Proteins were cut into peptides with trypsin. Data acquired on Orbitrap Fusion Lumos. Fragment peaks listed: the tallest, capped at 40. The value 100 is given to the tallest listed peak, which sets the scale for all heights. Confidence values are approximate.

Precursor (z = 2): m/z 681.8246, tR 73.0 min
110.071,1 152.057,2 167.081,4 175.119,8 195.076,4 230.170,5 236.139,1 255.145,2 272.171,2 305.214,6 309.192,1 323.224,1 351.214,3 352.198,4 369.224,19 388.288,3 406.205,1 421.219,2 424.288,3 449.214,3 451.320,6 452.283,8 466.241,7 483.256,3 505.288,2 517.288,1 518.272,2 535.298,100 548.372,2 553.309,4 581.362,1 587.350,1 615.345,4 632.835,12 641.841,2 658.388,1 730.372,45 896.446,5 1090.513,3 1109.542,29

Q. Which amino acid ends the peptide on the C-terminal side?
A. Arginine (R).

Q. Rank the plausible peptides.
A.
1. (tmtpro)-FYDPS(ph)PPR [very high, 99%]

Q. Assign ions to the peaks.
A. 175.119 (y1+) | 255.145 (y2-NH3+) | 272.171 (y2+) | 305.214 (whole tag) | 351.214 (y3-H2O+) | 352.198 (y3-NH3+) | 369.224 (y3+) | 424.288 (a1+) | 452.283 (b1+) | 535.298 (y5-H3PO4+) | 587.350 (a2+) | 615.345 (b2+) | 632.835 (p-H3PO4++) | 730.372 (b3+) | 896.446 (b5-H3PO4+)